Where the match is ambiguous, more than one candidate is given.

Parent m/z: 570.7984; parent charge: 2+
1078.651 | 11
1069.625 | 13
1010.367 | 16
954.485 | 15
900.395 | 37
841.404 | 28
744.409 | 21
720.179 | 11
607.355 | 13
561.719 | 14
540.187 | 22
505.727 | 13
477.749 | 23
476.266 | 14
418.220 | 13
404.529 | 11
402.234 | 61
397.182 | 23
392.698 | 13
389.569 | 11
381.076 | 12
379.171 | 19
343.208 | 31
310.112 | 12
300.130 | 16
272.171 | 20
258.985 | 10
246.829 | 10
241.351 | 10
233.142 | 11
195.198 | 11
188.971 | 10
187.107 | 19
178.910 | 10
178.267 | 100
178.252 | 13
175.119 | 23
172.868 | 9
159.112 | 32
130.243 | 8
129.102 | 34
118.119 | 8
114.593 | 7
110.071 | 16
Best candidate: SVIGHLHPHGS - confident, 99%
Chemical formula: C50H77N17O14 | Monoisotopic mass: 1139.5836 Da | Precursor error: -1.2 ppm | Source protein: Isocitrate dehydrogenase [NAD] subunit, mitochondrial (IDH3B, A0A2I3MNR4) | Protein positions: 375-385 | Order taken from the database: S1-V2, H5-L6, H9-S11
Fragment ions: y_3 = 300.130, y_4 = 397.182, y_7(2+) = 392.698, y_8 = 841.404, y_9 = 954.485, y_9(2+) = 477.749, b_2 = 187.107, b_6 = 607.355, b_7 = 744.409, y_4-H2O = 379.171, a_2 = 159.112, imm. H = 110.071

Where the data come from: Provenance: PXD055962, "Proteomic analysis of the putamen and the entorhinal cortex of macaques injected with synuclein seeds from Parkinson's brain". Experimental condition: organism: Papio (baboon). For digestion, trypsin was used. The fragmentation method was HCD, and the measurements were made on Orbitrap Fusion Lumos.